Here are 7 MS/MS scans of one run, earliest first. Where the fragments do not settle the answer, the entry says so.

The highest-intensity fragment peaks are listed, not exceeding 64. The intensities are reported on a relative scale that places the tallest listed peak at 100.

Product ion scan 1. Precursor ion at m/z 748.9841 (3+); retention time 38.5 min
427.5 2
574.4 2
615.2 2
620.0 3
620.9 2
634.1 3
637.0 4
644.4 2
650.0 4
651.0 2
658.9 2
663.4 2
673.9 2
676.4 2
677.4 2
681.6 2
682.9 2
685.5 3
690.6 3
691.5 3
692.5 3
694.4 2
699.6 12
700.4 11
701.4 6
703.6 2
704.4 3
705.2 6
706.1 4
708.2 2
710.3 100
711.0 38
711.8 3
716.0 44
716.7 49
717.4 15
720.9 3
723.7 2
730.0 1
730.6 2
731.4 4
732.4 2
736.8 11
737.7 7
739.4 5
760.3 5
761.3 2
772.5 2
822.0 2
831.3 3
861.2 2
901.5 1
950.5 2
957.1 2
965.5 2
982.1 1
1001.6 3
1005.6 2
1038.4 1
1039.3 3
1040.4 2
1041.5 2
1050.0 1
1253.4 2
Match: unknown
Measured neutral mass: 2243.930 Da

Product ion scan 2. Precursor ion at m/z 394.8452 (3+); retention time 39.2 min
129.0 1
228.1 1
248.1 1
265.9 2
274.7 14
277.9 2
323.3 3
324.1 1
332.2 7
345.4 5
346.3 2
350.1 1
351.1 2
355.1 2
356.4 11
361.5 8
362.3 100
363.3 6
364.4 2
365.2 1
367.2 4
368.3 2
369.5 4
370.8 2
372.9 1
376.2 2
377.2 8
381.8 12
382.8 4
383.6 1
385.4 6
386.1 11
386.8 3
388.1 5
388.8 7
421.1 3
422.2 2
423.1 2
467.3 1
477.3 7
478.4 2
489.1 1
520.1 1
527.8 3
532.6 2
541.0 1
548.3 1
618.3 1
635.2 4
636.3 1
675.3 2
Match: unknown
Measured neutral mass: 1181.514 Da

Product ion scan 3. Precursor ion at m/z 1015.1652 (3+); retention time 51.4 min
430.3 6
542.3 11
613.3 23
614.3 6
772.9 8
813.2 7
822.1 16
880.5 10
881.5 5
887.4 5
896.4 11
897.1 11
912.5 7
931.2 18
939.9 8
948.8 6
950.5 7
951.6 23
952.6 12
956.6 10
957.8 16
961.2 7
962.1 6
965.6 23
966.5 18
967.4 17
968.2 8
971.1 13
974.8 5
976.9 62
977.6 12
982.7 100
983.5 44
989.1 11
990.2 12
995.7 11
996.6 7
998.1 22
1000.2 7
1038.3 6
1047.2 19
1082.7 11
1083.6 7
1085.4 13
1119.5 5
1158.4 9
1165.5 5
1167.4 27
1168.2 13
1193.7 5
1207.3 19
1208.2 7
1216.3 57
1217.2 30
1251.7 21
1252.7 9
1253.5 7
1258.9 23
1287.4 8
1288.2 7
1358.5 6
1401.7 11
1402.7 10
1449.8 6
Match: KAEAAAAPAVAPGPAQPGHVS[Phospho]PTPATTSPGEK (40%); alternatively KAEAAAAPAVAPGPAQPGHVSPTPATTS[Phospho]PGEK (35%); alternatively KAEAAAAPAVAPGPAQPGHVSPT[Phospho]PATTSPGEK (5%)
Too few site-determining ions to place the modification firmly.
Measured neutral mass: 3042.474 Da
Fragment annotation for the first candidate:
430.3 6 y(4)
542.3 11 b(6)
613.3 23 b(7)
614.3 6 b(7) 13C
772.9 8 y(16)-H3PO4++ or y(24)-H2O+++
813.2 7 unknown
822.1 16 y(16)++
880.5 10 b(10)
881.5 5 b(10) 13C
887.4 5 y(9)
896.4 11 b(20)++
897.1 11 unknown
912.5 7 y(18)-H2O++
931.2 18 b(21)-H3PO4++
939.9 8 unknown
948.8 6 unknown
950.5 7 unknown
951.6 23 b(11)
952.6 12 b(11) 13C
956.6 10 unknown
957.8 16 unknown
961.2 7 unknown
962.1 6 unknown
965.6 23 unknown
966.5 18 unknown
967.4 17 unknown
968.2 8 unknown
971.1 13 b(21)-H2O++
974.8 5 unknown
976.9 62 unknown
977.6 12 unknown
982.7 100 parent-H3PO4+++
983.5 44 unknown
989.1 11 unknown
990.2 12 unknown
995.7 11 unknown
996.6 7 unknown
998.1 22 unknown
1000.2 7 unknown
1038.3 6 unknown
1047.2 19 y(21)++
1082.7 11 y(22)++
1083.6 7 unknown
1085.4 13 y(11)
1119.5 5 unknown
1158.4 9 unknown
1165.5 5 unknown
1167.4 27 y(25)-H3PO4++ or y(24)++
1168.2 13 unknown
1193.7 5 unknown
1207.3 19 y(25)-H2O++
1208.2 7 unknown
1216.3 57 y(25)++
1217.2 30 unknown
1251.7 21 y(26)++
1252.7 9 unknown
1253.5 7 unknown
1258.9 23 b(28)-H3PO4++
1287.4 8 y(27)++
1288.2 7 unknown
1358.5 6 y(29)++
1401.7 11 b(16)
1402.7 10 b(16) 13C
1449.8 6 unknown

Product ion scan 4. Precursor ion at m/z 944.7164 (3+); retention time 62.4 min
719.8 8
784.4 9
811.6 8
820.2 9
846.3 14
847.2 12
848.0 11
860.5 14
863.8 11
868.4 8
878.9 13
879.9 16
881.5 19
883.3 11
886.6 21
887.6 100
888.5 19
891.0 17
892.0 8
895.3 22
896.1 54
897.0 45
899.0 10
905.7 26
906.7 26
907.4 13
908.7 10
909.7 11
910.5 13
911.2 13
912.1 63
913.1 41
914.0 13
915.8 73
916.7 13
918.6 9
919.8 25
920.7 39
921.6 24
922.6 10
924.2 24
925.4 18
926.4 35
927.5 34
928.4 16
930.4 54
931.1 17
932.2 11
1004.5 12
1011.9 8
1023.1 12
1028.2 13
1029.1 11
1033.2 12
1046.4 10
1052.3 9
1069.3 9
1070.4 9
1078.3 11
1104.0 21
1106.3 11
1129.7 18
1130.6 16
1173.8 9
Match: no confident match
Measured neutral mass: 2831.127 Da

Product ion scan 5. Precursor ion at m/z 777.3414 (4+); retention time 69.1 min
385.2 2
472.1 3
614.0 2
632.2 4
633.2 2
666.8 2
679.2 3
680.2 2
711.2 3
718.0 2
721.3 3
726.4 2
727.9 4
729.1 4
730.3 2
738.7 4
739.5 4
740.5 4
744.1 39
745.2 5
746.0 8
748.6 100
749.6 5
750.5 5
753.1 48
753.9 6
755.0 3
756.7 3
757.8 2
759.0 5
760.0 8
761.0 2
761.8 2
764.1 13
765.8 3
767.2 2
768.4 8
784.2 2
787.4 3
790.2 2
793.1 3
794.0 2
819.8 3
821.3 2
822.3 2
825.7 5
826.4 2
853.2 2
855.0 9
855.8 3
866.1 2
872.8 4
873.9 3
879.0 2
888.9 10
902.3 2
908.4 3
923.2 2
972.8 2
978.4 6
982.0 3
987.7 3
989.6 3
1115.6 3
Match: KYSDVEVPASVTGHSFAS[Phospho]DGDSGTC[Carbamidomethyl]SPLR (30%); alternatively KYSDVEVPASVTGHSFASDGDS[Phospho]GTC[Carbamidomethyl]SPLR (20%); alternatively KYSDVEVPAS[Phospho]VTGHSFASDGDSGTC[Carbamidomethyl]SPLR (15%); alternatively KYSDVEVPASVTGHS[Phospho]FASDGDSGTC[Carbamidomethyl]SPLR (10%)
Too few site-determining ions to place the modification firmly.
Measured neutral mass: 3105.336 Da
Fragment annotation for the first candidate:
385.2 2 y(3)
472.1 3 unknown
614.0 2 unknown
632.2 4 y(5)
633.2 2 y(5) 13C
666.8 2 unknown
679.2 3 unknown
680.2 2 unknown
711.2 3 unknown
718.0 2 unknown
721.3 3 unknown
726.4 2 y(14)-H3PO4++
727.9 4 unknown
729.1 4 unknown
730.3 2 unknown
738.7 4 unknown
739.5 4 unknown
740.5 4 unknown
744.1 39 b(21)+++
745.2 5 unknown
746.0 8 unknown
748.6 100 unknown
749.6 5 unknown
750.5 5 unknown
753.1 48 parent-H3PO4++++
753.9 6 unknown
755.0 3 unknown
756.7 3 unknown
757.8 2 unknown
759.0 5 unknown
760.0 8 unknown
761.0 2 unknown
761.8 2 unknown
764.1 13 unknown
765.8 3 unknown
767.2 2 unknown
768.4 8 unknown
784.2 2 unknown
787.4 3 unknown
790.2 2 unknown
793.1 3 unknown
794.0 2 unknown
819.8 3 unknown
821.3 2 unknown
822.3 2 unknown
825.7 5 unknown
826.4 2 unknown
853.2 2 unknown
855.0 9 unknown
855.8 3 unknown
866.1 2 unknown
872.8 4 unknown
873.9 3 unknown
879.0 2 unknown
888.9 10 b(17)++
902.3 2 unknown
908.4 3 unknown
923.2 2 b(18)-H3PO4++
972.8 2 unknown
978.4 6 unknown
982.0 3 unknown
987.7 3 unknown
989.6 3 b(9)
1115.6 3 b(21)++

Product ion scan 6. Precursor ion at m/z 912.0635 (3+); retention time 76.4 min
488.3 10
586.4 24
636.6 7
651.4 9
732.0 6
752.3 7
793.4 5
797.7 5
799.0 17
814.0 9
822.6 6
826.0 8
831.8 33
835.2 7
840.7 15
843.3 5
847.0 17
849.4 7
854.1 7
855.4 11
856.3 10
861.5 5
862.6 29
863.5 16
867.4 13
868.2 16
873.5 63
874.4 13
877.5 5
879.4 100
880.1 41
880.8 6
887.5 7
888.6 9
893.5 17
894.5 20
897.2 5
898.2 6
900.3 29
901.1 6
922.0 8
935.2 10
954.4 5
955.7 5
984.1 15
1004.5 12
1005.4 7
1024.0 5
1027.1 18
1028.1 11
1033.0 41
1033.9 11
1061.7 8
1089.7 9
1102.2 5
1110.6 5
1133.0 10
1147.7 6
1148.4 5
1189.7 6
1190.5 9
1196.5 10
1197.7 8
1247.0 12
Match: ELLNSLGGESS[Phospho]GGTT[Phospho]PVGSFHTEAAR (25%); alternatively ELLNSLGGESS[Phospho]GGT[Phospho]TPVGSFHTEAAR (15%); alternatively ELLNSLGGES[Phospho]SGGTT[Phospho]PVGSFHTEAAR (15%); alternatively ELLNSLGGES[Phospho]S[Phospho]GGTTPVGSFHTEAAR (10%)
Too few site-determining ions to place the modification firmly.
Measured neutral mass: 2733.169 Da
Fragment annotation for the first candidate:
488.3 10 y(9)++
586.4 24 y(11)++
636.6 7 unknown
651.4 9 unknown
732.0 6 unknown
752.3 7 unknown
793.4 5 unknown
797.7 5 unknown
799.0 17 unknown
814.0 9 unknown
822.6 6 unknown
826.0 8 unknown
831.8 33 unknown
835.2 7 unknown
840.7 15 unknown
843.3 5 unknown
847.0 17 unknown
849.4 7 unknown
854.1 7 unknown
855.4 11 unknown
856.3 10 unknown
861.5 5 unknown
862.6 29 y(17)-H3PO4++
863.5 16 unknown
867.4 13 unknown
868.2 16 y(16)++
873.5 63 unknown
874.4 13 unknown
877.5 5 unknown
879.4 100 parent-H3PO4+++
880.1 41 unknown
880.8 6 unknown
887.5 7 unknown
888.6 9 unknown
893.5 17 unknown
894.5 20 unknown
897.2 5 unknown
898.2 6 unknown
900.3 29 unknown
901.1 6 unknown
922.0 8 unknown
935.2 10 unknown
954.4 5 unknown
955.7 5 y(19)-H3PO4++
984.1 15 y(20)-H3PO4++
1004.5 12 y(19)++
1005.4 7 unknown
1024.0 5 unknown
1027.1 18 unknown
1028.1 11 unknown
1033.0 41 y(20)++
1033.9 11 unknown
1061.7 8 unknown
1089.7 9 y(21)++
1102.2 5 unknown
1110.6 5 unknown
1133.0 10 y(22)++
1147.7 6 unknown
1148.4 5 unknown
1189.7 6 unknown
1190.5 9 unknown
1196.5 10 unknown
1197.7 8 unknown
1247.0 12 y(24)++

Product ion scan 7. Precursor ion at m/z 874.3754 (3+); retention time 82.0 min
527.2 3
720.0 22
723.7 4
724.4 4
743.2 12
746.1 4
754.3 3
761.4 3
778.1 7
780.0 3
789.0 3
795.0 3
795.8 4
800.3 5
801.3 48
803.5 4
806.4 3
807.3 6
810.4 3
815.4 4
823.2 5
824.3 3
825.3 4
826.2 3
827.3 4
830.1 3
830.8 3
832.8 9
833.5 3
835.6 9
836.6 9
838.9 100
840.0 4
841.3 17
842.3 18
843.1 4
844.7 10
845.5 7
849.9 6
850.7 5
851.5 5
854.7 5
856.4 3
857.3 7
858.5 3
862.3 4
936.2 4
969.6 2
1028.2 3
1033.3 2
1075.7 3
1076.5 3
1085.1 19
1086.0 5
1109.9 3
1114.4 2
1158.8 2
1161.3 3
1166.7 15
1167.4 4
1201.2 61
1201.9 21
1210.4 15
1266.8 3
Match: DKEETEGNESSEATS[Phospho]PVNAIYSLA (85%)
Modifications: phosphorylation on S15; Precursor mass error: -0.8 ppm; Intensity explained: 21%; Protein: Neurofascin (Nfasc, Q810U3); Species: Mus musculus; Measured neutral mass: 2620.104 Da
Fragment annotation:
527.2 3 unknown
720.0 22 unknown
723.7 4 unknown
724.4 4 unknown
743.2 12 unknown
746.1 4 unknown
754.3 3 b(14)++
761.4 3 unknown
778.1 7 unknown
780.0 3 unknown
789.0 3 b(15)-H3PO4++
795.0 3 unknown
795.8 4 unknown
800.3 5 unknown
801.3 48 unknown
803.5 4 unknown
806.4 3 unknown
807.3 6 unknown
810.4 3 unknown
815.4 4 unknown
823.2 5 unknown
824.3 3 unknown
825.3 4 unknown
826.2 3 unknown
827.3 4 unknown
830.1 3 unknown
830.8 3 unknown
832.8 9 unknown
833.5 3 unknown
835.6 9 unknown
836.6 9 unknown
838.9 100 unknown
840.0 4 unknown
841.3 17 unknown
842.3 18 unknown
843.1 4 unknown
844.7 10 unknown
845.5 7 unknown
849.9 6 unknown
850.7 5 unknown
851.5 5 unknown
854.7 5 unknown
856.4 3 unknown
857.3 7 unknown
858.5 3 unknown
862.3 4 unknown
936.2 4 unknown
969.6 2 unknown
1028.2 3 unknown
1033.3 2 unknown
1075.7 3 unknown
1076.5 3 unknown
1085.1 19 b(20)++
1086.0 5 unknown
1109.9 3 unknown
1114.4 2 y(10)
1158.8 2 unknown
1161.3 3 unknown
1166.7 15 b(21)++
1167.4 4 unknown
1201.2 61 b(22)-H2O++
1201.9 21 unknown
1210.4 15 b(22)++
1266.8 3 unknown

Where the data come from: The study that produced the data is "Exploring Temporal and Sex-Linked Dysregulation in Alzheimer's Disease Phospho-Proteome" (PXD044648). The material is from Mus musculus. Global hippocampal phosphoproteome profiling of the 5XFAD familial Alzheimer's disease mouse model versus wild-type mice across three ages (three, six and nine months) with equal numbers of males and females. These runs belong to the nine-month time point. Hippocampus lysed in 2% SDS with protease/phosphatase inhibitors, FASP digestion with LysC/trypsin, C18 desalting, TiO2 phosphopeptide enrichment; 300 ng injected, randomized; NanoAcquity UPLC with Orbitrap Elite LC-MS/MS. Sample conditions: material: hippocampus; time: 9 months of age; extract: TiO2-enriched phosphopeptides. Digestion of the proteins employed trypsin. Instrument: LTQ Orbitrap Elite (fragmentation by CID). The fragment scans are low resolution (about ±0.5 m/z).